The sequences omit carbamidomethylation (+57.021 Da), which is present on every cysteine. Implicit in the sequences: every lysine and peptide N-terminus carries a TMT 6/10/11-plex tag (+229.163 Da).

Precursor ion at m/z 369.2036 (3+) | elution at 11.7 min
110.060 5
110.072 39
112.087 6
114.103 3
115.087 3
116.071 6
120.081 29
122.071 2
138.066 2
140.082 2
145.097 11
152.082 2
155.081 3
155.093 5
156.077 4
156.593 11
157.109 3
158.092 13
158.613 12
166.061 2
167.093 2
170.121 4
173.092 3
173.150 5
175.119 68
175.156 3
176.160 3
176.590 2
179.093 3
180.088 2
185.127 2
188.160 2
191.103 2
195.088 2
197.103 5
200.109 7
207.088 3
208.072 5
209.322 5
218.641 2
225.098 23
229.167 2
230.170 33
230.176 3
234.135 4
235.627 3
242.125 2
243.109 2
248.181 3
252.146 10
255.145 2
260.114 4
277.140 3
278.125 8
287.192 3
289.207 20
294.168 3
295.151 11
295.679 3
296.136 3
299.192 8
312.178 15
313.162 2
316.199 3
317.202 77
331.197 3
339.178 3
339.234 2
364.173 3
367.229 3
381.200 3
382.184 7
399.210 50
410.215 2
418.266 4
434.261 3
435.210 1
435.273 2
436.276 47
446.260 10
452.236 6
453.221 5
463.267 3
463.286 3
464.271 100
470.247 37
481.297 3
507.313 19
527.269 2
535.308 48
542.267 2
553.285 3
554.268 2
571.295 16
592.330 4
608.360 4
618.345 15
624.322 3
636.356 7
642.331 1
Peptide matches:
1) SFATASHR (confidence 99%)
Mods: only the fixed ones
Species: Homo sapiens
Neutral mass: 1104.589 Da
Order not fixed by the main ion series: none
Assigned peaks: y1 = 175.119, y2 = 312.178, y2++ = 156.593, y3 = 399.210, y3++ = 200.109, y4 = 470.247, y4++ = 235.627, y5 = 571.295, y6 = 642.331, b1 = 317.202, b2 = 464.271, b3 = 535.308, b4 = 636.356, y1-H2O = 157.109, y1-NH3 = 158.092, y2-H2O = 294.168, y2-NH3 = 295.151, y3-H2O = 381.200, y3-NH3 = 382.184, y3-H2O++ = 191.103, y4-H2O = 452.236, y4-NH3 = 453.221, y5-H2O = 553.285, y5-NH3 = 554.268, y6-H2O = 624.322, b2-H2O = 446.260, b4-H2O = 618.345, a1 = 289.207, a2 = 436.276, a3 = 507.313, a4 = 608.360, internal AT-CO = 145.097, internal AT-H2O = 155.081, internal AT = 173.092, internal SH-CO = 197.103, internal SH-H2O = 207.088, internal SH = 225.098, internal ASH-H2O = 278.125, internal ASH = 296.136, immonium H = 110.072, immonium R-NH3 = 112.087, immonium F = 120.081, intact tag = 230.170

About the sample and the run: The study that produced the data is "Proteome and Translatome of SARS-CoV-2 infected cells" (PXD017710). Sample: Homo sapiens. Recorded for this sample: run type: fraction series; material: cells; fraction: 8. Proteins were proteolysed with trypsin. Fragmentation: HCD; instrument: Q Exactive HF.